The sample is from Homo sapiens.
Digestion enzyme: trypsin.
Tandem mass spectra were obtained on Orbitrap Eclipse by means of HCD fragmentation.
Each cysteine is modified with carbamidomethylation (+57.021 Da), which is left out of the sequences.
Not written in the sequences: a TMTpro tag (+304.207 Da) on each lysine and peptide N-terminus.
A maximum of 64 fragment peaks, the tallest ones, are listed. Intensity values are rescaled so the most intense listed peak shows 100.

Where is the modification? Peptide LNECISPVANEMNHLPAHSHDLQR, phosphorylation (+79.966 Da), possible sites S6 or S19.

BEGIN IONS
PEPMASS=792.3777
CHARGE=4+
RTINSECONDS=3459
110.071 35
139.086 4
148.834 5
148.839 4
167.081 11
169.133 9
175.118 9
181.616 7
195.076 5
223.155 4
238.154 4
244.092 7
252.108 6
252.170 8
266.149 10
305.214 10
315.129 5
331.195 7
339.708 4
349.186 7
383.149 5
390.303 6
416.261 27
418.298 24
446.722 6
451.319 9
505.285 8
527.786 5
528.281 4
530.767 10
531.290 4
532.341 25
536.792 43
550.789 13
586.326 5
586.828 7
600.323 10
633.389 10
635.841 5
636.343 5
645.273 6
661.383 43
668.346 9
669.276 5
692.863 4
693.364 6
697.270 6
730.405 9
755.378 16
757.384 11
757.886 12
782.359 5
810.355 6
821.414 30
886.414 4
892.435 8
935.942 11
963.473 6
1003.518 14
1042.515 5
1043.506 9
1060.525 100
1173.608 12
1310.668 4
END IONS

The position is S6, as in LNECIS[Phospho]PVANEMNHLPAHSHDLQR. The signal assigned to y6 at 755.378, y9 at 1060.525 and y10 at 1173.608 is compatible with S6 and not with S19.

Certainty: 99%
Assigned peaks: {"y1": 175.12, "y3": 416.26, "y4": 531.29, "y4 2+": 266.15, "y5": 668.35, "y6": 755.38, "y7": 892.44, "y7 2+": 446.72, "y8": 963.47, "y9": 1060.53, "y9 2+": 530.77, "y10": 1173.61, "y11": 1310.67, "b1": 418.30, "b2": 532.34, "b3": 661.38, "b4": 821.41, "y9-H2O": 1042.52, "y9-NH3": 1043.51, "b6-H3PO4": 1003.52, "a1": 390.30, "a3": 633.39, "int(NE)": 244.09, "int(NH)": 252.11, "int(ANE)": 315.13, "int(MNH)": 383.15, "int(PAHSHD)": 645.27, "imm(H)": 110.07, "tag ion": 305.21}